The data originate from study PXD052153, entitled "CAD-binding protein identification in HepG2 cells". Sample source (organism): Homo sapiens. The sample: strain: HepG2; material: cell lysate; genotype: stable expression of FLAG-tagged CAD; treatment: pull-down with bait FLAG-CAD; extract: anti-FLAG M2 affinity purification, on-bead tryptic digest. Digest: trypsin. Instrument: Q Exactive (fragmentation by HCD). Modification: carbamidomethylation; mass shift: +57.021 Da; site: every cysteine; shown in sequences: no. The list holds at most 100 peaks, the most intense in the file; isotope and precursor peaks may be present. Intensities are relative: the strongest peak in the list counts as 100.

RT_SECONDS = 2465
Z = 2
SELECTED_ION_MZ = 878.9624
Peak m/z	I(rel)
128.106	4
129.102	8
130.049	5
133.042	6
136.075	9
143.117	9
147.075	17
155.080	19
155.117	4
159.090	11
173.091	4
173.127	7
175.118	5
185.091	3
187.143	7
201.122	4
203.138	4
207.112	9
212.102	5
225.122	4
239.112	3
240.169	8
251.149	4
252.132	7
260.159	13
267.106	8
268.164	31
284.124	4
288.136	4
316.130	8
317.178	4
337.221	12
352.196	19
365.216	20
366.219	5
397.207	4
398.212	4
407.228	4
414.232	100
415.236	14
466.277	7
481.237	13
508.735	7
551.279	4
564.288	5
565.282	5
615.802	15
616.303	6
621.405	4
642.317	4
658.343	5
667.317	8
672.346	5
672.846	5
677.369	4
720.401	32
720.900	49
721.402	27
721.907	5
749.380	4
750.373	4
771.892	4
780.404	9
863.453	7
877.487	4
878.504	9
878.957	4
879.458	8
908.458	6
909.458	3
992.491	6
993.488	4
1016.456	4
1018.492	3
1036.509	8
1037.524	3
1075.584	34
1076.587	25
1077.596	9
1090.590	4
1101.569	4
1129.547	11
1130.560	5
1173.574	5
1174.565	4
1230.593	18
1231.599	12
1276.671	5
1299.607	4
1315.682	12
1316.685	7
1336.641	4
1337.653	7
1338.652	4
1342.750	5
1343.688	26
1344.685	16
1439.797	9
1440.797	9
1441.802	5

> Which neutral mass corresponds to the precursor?
By the relation M = (m/z − 1.00728) × 2, M is 1755.910 Da.

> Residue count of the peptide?
Residue count: 15.

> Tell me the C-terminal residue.
The residue is glutamine (Q).

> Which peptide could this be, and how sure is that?
TLHEWLQQHGIPGLQ (confident)

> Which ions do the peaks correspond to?
130.049 y(1)-NH3, 147.075 y(1), 159.090 imm(W), 187.143 a(2), 260.159 y(2), 268.164 int. GIP, 317.178 y(3), 352.196 b(3), 397.207 y(4)-NH3, 414.232 y(4), 415.236 y(4) 13C, 481.237 b(4), 615.802 b(10) 2+, 616.303 b(10) 2+ 13C, 667.317 b(5), 672.346 b(11) 2+, 672.846 b(11) 2+ 13C, 749.380 b(13) 2+, 771.892 y(13) 2+, 780.404 b(6), 878.957 parent 2+, 879.458 parent 2+ 13C, 908.458 b(7), 909.458 b(7) 13C, 1018.492 b(8)-H2O, 1036.509 b(8), 1090.590 y(10), 1173.574 b(9), 1230.593 b(10), 1231.599 b(10) 13C, 1276.671 y(11), 1315.682 a(11), 1316.685 a(11) 13C, 1343.688 b(11), 1344.685 b(11) 13C

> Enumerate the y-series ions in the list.
y1, y2, y3, y4, y10, y11 and y13.

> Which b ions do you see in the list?
b3, b4, b5, b6, b7, b8, b9, b10, b11 and b13.